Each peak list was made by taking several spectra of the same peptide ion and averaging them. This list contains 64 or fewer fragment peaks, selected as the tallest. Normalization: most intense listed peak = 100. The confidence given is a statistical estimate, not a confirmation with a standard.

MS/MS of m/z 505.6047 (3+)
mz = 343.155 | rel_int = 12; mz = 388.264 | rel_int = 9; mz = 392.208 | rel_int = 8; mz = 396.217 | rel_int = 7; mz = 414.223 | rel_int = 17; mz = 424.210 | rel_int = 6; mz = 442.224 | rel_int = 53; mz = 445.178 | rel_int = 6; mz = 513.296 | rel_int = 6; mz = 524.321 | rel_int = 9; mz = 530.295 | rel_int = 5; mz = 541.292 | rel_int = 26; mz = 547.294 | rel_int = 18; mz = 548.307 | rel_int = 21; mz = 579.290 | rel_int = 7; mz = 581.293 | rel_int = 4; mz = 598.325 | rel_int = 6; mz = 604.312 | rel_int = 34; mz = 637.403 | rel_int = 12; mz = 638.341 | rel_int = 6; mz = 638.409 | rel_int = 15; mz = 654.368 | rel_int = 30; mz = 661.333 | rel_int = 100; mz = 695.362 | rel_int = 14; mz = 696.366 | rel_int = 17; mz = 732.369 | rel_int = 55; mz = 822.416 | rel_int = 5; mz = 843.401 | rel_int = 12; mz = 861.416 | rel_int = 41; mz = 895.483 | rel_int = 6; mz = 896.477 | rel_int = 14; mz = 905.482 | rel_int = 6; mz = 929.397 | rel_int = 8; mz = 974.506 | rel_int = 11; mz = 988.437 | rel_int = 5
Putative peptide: VENVVLEAGGC[Carbamidomethyl]VLR
Certainty: near certain
Alternative assignments: none found
PTMs: carbamidomethylation on C11
Molecular formula: C64H111N19O21S
Calculated mass: 1513.7923 Da
Matched intensity: 69%
Backbone bonds with an ion: 8 of 13
Explained peaks: b3 (343.155), a4 (414.223), b4-H2O (424.210), b4 (442.224), a5 (513.296), b5 (541.292), y4 (547.294), y5 (604.312), b6 (654.368), y6 (661.333), y7 (732.369), y8-H2O (843.401), y8 (861.416), y9 (974.506)

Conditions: Origin (species): Zea mays. Ions fragmented via CID.